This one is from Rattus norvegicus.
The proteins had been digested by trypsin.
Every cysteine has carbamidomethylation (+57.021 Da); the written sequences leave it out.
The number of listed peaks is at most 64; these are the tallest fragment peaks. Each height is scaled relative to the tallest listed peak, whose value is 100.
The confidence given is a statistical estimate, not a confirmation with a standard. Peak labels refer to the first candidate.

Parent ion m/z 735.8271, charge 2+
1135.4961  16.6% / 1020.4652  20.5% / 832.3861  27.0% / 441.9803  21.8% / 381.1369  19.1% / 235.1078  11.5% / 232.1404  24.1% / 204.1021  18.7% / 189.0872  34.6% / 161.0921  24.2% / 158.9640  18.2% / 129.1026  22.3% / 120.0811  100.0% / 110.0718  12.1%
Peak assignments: 110.0718 [Imm-H] | 120.0811 [Imm-F] | 161.0921 [a2] | 189.0872 [b2] | 232.1404 [y2] | 235.1078 [internal SF] | 832.3861 [y7] | 1020.4652 [y9] | 1135.4961 [y10]
Candidates:
1. TSFDSTGFCHVGR (0.90)
PTMs: only the fixed ones
Formula: C62H91N19O21S
Precursor mass error: +2.6 ppm
Share of listed intensity explained: 73%
Cleavages seen: 5 of 12
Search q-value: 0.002
Protein match: Urinary protein 2 (P81828)
Specificity: one end was not made by the enzyme